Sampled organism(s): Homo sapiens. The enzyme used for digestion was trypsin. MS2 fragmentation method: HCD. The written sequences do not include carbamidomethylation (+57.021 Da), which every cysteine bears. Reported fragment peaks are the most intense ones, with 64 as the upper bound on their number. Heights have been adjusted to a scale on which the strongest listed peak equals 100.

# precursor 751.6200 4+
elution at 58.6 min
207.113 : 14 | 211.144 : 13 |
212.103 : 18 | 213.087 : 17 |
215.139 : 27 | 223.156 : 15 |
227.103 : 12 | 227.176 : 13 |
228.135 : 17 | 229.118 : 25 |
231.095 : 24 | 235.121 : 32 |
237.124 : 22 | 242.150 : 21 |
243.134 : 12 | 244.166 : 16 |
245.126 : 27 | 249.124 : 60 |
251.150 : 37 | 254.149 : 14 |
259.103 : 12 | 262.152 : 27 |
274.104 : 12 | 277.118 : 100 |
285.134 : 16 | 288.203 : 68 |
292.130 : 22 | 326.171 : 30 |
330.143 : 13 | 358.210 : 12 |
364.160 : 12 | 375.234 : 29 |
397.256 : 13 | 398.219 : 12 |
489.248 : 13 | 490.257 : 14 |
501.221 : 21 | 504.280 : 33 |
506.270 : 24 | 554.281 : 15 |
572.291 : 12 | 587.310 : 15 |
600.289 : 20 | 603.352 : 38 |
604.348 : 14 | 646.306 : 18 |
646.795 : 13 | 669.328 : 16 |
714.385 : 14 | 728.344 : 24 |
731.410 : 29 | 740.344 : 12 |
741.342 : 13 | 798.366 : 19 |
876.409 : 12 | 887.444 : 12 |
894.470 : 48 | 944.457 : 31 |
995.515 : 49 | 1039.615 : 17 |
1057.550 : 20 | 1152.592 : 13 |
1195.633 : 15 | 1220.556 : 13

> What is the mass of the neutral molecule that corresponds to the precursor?
3002.451 Da [(m/z − 1.00728) × 4].

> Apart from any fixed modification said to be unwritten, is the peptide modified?
None.

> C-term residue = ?
The residue is arginine (R).

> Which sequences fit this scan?
FEVPHEHVQSFSGNAAASLTYQVEISR, 0.99

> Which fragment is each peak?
{"y(2)-NH3": 245.126, "a(2)": 249.124, "b(2)-H2O": 259.103, "y(2)": 262.152, "b(2)": 277.118, "int. FSG": 292.130, "int. EVP": 326.171, "int. SGNA": 330.143, "y(3)-NH3": 358.210, "int. PHE": 364.160, "y(3)": 375.234, "y(8)-H2O^2": 489.248, "int. PHEH": 501.221, "y(4)": 504.280, "int. PHEHV": 600.289, "y(5)": 603.352, "b(11)^2": 669.328, "y(6)-NH3": 714.385, "y(6)": 731.410, "b(13)^2": 741.342, "b(14)^2": 798.366, "b(7)": 876.409, "y(7)": 894.470, "y(8)": 995.515, "y(10)": 1195.633}

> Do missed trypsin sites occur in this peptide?
No missed sites.

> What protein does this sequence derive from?
Maltase-glucoamylase (MGAM, O43451), residues 195 to 221.